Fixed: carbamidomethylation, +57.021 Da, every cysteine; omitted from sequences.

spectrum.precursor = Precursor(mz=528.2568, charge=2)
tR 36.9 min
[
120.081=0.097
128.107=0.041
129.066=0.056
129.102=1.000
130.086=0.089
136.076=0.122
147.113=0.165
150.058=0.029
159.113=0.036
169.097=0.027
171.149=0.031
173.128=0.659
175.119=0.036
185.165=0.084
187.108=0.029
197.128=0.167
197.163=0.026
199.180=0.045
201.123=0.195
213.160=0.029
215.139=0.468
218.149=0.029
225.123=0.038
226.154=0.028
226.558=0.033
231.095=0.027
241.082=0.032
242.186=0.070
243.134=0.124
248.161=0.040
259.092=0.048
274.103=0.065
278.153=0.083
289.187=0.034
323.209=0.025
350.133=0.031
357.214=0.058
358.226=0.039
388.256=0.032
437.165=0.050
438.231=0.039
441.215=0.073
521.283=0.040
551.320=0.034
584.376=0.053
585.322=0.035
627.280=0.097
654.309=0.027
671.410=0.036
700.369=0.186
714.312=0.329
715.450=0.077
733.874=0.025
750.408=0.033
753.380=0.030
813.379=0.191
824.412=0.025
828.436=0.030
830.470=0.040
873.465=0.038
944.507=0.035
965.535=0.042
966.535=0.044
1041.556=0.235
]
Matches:
* EIVSGEYMK [99%]
Chemical formula: C46H74N10O16S | Theoretical neutral mass: 1054.5005 Da | Precursor error: -1.4 ppm | Matched intensity: 49% | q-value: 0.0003 | Organism: Fervidobacterium pennivorans | Stretches of unproven order: E1-I2, G5-E6
Fragment ions:
y(1)-H2O: 129.102
y(1)-NH3: 130.086
immonium Y: 136.076
y(1): 147.113
a(2): 215.139
b(2)-H2O: 225.123
b(2): 243.134
internal SGE: 274.103
y(2): 278.153
internal GEY: 350.133
internal IVSG: 357.214
internal SGEY: 437.165
y(3): 441.215
y(5): 627.280
y(6): 714.312
y(7): 813.379

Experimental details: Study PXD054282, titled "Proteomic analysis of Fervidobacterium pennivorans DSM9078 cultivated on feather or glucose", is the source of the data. The analysed material came from Fervidobacterium pennivorans DSM 9078. Conditions of this sample: strain: DSM 9078; genome: CP003260. Digestion was done with trypsin. Recorded on Orbitrap Exploris 480.